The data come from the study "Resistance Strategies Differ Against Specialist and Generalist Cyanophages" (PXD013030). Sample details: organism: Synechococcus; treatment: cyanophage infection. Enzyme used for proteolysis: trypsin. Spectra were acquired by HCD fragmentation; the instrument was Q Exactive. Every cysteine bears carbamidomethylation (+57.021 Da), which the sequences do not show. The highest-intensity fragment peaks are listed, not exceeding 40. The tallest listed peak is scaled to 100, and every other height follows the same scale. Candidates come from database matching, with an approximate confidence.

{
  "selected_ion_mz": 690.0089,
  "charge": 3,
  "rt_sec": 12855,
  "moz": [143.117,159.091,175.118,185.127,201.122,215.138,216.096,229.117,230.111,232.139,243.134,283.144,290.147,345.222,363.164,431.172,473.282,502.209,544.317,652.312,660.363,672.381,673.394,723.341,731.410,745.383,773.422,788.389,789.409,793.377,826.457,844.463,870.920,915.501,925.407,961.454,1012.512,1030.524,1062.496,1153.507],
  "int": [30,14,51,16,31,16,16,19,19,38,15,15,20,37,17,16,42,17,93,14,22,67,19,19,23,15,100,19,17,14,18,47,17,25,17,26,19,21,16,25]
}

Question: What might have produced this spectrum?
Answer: AAFSQFASDLDAATQAQLGR (confidence 99%)

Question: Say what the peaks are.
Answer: {"773.422": "y7", "544.317": "y5", "672.381": "y6", "175.118": "y1", "844.463": "y8", "473.282": "y4", "232.139": "y2", "345.222": "y3", "201.122": "internal DL-CO", "1153.507": "b11", "915.501": "y9", "1030.524": "y10", "290.147": "b3", "1012.512": "y10-H2O", "230.111": "internal TQ", "229.117": "internal DL", "723.341": "b7", "826.457": "y8-H2O", "925.407": "b9", "363.164": "internal FSQ", "216.096": "internal SQ", "652.312": "b6"}

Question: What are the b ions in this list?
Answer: b3, b6, b7, b9 and b11.